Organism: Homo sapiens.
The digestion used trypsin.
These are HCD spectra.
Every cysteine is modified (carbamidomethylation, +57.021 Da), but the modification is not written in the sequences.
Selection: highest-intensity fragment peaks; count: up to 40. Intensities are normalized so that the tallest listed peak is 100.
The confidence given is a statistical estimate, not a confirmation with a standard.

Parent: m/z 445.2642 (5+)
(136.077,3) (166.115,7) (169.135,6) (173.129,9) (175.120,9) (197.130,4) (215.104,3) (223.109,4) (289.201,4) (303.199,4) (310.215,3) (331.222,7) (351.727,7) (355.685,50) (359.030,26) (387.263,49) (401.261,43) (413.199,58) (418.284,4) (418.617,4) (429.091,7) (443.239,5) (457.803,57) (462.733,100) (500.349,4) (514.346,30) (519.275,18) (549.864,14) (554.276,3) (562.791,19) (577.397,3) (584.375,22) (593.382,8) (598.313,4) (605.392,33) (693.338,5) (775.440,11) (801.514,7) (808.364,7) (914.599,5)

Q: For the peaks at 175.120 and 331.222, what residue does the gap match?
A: The distance between the peaks is 156.102, which fits the residue mass of arginine (R), 156.101.

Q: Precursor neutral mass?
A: The calculation (m/z − 1.00728) × 5 returns 2221.285 Da.

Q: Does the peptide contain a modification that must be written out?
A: Modifications to report: none.

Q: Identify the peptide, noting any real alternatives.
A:
1. VVRLHPVILASIVDSYERR - 99%

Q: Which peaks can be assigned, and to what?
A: Imm-Y 136.08; y2^2 166.12; internal PV-CO 169.14; y1 175.12; internal PV 197.13; internal VD 215.10; b5^2 303.20; internal PVI 310.22; y2 331.22; b6^2 351.73; y5^2 355.69; b7^2 401.26; y6^2 413.20; y3-NH3 443.24; b8^2 457.80; y7^2 462.73; b9^2 514.35; y8^2 519.28; b10^2 549.86; y9-NH3^2 554.28; y9^2 562.79; a5 577.40; b11-H2O^2 584.38; b11^2 593.38; y10^2 598.31; b5 605.39; y5-NH3 693.34; b7 801.51; y6-NH3 808.36; b8 914.60

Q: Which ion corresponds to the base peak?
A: The peak at m/z 462.733 is y7^2: the last 7 residues (VDSYERR), charge 2+.

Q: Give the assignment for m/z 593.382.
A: The peak at m/z 593.382 is assigned to b11^2, which represents the first 11 residues (VVRLHPVILAS), charge 2+.

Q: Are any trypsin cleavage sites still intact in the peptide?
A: Yes, 2: after R3 and R18.

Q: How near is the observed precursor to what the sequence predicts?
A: Taking 445.2612 as the calculated m/z, the error equals +6.8 ppm.